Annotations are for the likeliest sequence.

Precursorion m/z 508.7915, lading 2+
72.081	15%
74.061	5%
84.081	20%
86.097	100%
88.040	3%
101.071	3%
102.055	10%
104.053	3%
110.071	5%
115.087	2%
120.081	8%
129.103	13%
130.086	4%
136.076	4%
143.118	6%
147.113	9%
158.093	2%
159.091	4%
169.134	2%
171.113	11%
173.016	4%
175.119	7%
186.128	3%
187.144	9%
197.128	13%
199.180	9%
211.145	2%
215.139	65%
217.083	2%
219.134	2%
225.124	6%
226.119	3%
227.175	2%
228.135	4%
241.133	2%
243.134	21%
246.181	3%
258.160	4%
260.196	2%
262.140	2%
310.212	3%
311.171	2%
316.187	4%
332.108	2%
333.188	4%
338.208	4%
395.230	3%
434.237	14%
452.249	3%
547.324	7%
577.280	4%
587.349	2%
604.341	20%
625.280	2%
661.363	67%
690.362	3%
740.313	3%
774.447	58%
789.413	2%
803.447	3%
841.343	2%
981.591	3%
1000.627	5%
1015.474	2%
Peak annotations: imm(T) (74.061), imm(L/I) (86.097), a1 (102.055), int. LG-CO (143.118), y1-NH3 (158.093), int. LG (171.113), y1 (175.119), int. IL-CO (199.180), a2 (215.139), b2-H2O (225.124), int. IL (227.175), int. LGG (228.135), b2 (243.134), y3 (333.188), b3-H2O (338.208), b4-H2O (395.230), y4 (434.237), b5-H2O (452.249), y5 (547.324), y6 (604.341), y7 (661.363), y8 (774.447)
Match: EILGGLTGTR
Chance of being right: 99%
PTMs: none
Backbone bonds with an ion: 7 of 9
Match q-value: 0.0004
From protein: Far upstream element binding protein 3 (Fubp3, G3V829)
Measured neutral mass: 1015.568 Da

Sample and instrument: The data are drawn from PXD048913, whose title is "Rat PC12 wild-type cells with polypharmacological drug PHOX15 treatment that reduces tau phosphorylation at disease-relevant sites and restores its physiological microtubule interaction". The sample derives from Rattus norvegicus. Proteolytic enzyme: trypsin. Measurements were performed with Q Exactive as the instrument.